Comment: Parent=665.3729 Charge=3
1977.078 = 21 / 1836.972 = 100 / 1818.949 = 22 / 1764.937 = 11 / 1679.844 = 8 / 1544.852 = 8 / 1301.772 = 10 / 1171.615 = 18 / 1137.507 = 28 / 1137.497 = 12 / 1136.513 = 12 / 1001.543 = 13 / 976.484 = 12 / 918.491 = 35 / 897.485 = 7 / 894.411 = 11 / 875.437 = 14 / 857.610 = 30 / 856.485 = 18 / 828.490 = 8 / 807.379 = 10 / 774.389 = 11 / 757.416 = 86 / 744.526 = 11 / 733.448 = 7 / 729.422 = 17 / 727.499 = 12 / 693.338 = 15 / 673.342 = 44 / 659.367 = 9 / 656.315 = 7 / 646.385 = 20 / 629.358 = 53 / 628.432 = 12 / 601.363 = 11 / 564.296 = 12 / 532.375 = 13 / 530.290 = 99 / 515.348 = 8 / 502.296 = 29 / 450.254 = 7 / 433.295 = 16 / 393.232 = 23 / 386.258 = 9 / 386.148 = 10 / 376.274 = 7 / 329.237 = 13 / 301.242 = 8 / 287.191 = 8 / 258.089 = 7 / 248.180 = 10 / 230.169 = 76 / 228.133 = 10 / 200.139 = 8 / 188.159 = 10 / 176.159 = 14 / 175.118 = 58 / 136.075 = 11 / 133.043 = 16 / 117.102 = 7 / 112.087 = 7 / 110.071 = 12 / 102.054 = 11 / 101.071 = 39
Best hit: [TMT6plex]-GYNENSNEIVLK[TMT6plex]R
Conf.: almost certain
Mods: a TMT 6/10/11-plex tag on the N-terminus and a TMT 6/10/11-plex tag on K12
Molecular formula: C81[13C]8H146N22[15N]2O27
Bond coverage: 10 of 12
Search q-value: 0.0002
From protein: Uncharacterized protein (NEMVEDRAFT_v1g208719, A7S971)
Interpreted peaks: 175.12 -> y1+; 532.38 -> y2+; 744.53 -> y4+; 857.61 -> y5+; 1301.77 -> y9+; 1544.85 -> y11+; 287.19 -> b1+; 450.25 -> b2+; 564.30 -> b3+; 693.34 -> b4+; 807.38 -> b5+; 894.41 -> b6+; 1137.50 -> b8+; 515.35 -> y2-NH3+; 628.43 -> y3-NH3+; 727.50 -> y4-NH3+; 659.37 -> p-H2O+++; 102.05 -> imm E; 112.09 -> imm R-NH3; 136.08 -> imm Y; 230.17 -> tag ion

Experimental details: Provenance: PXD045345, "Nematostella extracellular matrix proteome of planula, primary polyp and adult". Organism(s): Nematostella vectensis. Sample conditions: material: decellularized mesoglea (extracellular matrix). Proteins were cut into peptides with trypsin. The instrument was Q Exactive.